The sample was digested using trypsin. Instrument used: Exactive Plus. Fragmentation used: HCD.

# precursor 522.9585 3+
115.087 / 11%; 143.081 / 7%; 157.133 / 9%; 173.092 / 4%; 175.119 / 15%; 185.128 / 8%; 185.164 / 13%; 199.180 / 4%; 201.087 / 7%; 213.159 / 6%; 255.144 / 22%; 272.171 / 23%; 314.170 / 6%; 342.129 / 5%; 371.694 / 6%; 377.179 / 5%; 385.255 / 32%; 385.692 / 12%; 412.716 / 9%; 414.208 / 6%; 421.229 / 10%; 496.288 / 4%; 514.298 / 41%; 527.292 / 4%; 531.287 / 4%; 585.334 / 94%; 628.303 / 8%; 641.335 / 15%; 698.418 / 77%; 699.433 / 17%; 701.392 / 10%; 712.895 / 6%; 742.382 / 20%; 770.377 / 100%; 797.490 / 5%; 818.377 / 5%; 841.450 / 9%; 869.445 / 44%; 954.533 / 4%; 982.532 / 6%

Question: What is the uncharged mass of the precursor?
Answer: Taking the proton mass 1.00728 off the m/z and then multiplying by 3 gives 1565.854 Da.

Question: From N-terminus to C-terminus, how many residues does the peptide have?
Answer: It contains 14 residues.

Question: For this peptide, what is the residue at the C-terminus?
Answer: R (arginine).

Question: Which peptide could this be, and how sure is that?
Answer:
1) AADRINEVLAEIPR: 0.99

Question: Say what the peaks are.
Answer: 115.09 [a2], 143.08 [b2], 157.13 [int LA-CO], 173.09 [int AE-CO], 175.12 [y1], 185.13 [int LA], 185.16 [int VL-CO], 201.09 [int AE], 213.16 [int VL], 255.14 [y2-NH3], 272.17 [y2], 314.17 [int LAE], 377.18 [b7-NH3 2+], 385.26 [y3], 385.69 [b7 2+], 414.21 [b4], 496.29 [y4-H2O], 514.30 [y4], 527.29 [b5], 585.33 [y5], 641.34 [b6], 698.42 [y6], 712.90 [y12 2+], 742.38 [a7], 770.38 [b7], 797.49 [y7], 841.45 [a8], 869.45 [b8], 954.53 [a9], 982.53 [b9]

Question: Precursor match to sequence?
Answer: The computed m/z is 522.9581; the error is therefore +0.7 ppm.

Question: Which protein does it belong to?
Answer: Acetyl-CoA carboxylase, biotin carboxyl carrier protein (Moth_1525, Q2RIA5), residues 339 to 352 (not unique: other genes encoding it, 1).

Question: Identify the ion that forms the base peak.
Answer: m/z 770.377 corresponds to b7, i.e. the first 7 residues (AADRINE), charge 1+.